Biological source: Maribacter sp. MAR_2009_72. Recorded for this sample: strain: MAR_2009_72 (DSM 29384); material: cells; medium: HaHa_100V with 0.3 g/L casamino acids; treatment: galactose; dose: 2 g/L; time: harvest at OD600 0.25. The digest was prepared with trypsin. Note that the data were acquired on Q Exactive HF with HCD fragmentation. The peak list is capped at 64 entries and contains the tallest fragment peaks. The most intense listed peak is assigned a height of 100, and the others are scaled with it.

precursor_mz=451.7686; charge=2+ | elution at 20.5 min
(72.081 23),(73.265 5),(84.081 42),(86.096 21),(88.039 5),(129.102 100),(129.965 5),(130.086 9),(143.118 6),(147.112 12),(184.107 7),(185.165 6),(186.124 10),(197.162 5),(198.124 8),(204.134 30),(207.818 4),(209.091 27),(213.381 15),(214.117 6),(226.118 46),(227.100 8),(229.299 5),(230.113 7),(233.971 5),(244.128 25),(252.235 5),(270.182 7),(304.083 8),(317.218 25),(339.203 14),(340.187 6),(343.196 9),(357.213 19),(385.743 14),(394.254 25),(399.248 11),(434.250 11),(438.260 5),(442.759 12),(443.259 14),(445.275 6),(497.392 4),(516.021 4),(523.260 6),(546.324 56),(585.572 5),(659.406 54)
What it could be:
1. DKLTQLGK - 99%
PTMs: none; Calculated mass: 901.5233 Da; Explained intensity: 73%; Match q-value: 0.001; Measured neutral mass: 901.523 Da
Matched peaks: y1 +K = 147.112 | y2 +G = 204.134 | y3 +L = 317.218 | y4 +Q = 445.275 | y5 +T = 546.324 | y6 +L = 659.406 | y7 2+ +K = 394.254 | b2 +DK = 244.128 | b3 +L = 357.213 | y1-H2O = 129.102 | y1-NH3 = 130.086 | y2-H2O = 186.124 | y7-NH3 2+ = 385.743 | b2-H2O = 226.118 | b2-NH3 = 227.100 | b3-H2O = 339.203 | b3-NH3 = 340.187 | a1 = 88.039 | precursor-H2O 2+ = 442.759 | int(TQ) = 230.113 | int(LTQ) = 343.196 | Imm-K-NH3 = 84.081 | Imm-L/I = 86.096